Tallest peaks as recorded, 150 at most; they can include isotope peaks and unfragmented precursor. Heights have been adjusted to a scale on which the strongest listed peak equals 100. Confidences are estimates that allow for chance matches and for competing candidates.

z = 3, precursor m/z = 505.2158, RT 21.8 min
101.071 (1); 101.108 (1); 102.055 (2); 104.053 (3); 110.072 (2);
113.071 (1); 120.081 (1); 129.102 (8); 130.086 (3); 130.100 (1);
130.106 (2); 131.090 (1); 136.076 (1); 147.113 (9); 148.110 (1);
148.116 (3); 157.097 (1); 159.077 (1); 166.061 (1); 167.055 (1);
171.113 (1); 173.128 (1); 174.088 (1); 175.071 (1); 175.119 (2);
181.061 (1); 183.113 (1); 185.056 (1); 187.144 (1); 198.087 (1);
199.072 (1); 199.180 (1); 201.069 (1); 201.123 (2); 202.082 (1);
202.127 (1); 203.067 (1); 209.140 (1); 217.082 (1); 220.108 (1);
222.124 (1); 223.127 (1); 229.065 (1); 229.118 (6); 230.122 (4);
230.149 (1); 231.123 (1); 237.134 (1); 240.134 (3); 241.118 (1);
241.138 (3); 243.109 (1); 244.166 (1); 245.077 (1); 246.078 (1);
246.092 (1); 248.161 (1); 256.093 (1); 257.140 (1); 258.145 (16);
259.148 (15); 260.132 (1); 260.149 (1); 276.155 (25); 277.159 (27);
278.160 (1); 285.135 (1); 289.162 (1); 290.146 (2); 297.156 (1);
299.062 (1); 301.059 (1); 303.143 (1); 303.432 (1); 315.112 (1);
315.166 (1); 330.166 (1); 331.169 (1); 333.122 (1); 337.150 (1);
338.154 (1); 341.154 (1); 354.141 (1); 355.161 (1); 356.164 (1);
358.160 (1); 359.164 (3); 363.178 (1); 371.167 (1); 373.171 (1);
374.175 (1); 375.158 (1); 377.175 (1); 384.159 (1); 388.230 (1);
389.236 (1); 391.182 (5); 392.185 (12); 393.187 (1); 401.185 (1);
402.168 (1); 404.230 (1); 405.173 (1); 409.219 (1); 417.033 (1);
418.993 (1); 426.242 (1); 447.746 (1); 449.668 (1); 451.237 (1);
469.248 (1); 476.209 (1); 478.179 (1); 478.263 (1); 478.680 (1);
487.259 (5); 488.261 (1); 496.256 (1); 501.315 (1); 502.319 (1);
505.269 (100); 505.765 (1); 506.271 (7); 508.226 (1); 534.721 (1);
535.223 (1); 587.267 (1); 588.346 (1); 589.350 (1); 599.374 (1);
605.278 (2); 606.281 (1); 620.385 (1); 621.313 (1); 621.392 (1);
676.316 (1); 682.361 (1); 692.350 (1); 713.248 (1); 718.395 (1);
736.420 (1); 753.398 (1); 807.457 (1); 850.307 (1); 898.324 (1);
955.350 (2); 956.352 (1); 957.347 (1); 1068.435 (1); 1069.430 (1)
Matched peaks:
| m/z | ion |
|---|---|
| 101.071 | immonium Q |
| 104.053 | immonium M |
| 110.072 | immonium H |
| 229.065 | b2-NH3 |
| 243.109 | y2 |
| 246.092 | b2 |
| 303.143 | y5^2 |
| 315.112 | b3-H2O |
| 333.122 | b3 |
| 354.141 | y3-NH3 |
| 371.167 | y3 |
| 449.668 | y7^2 |
| 478.179 | y8^2 |
| 478.680 | y8^2 iso1 |
| 508.226 | y4 |
| 534.721 | y9^2 |
| 535.223 | y9^2 iso1 |
| 587.267 | y5-H2O |
| 605.278 | y5 |
| 606.281 | y5 iso1 |
| 676.316 | y6 |
| 898.324 | y7 |
| 955.350 | y8 |
| 956.352 | y8 iso1 |
| 957.347 | y8 iso2 |
| 1068.435 | y9 |
| 1069.430 | y9 iso1 |
Best match: MNSLLGC(cys)APHQHS (prob. 0.40)

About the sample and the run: Digestion: trypsin. For these measurements the instrument was Q Exactive HF-X.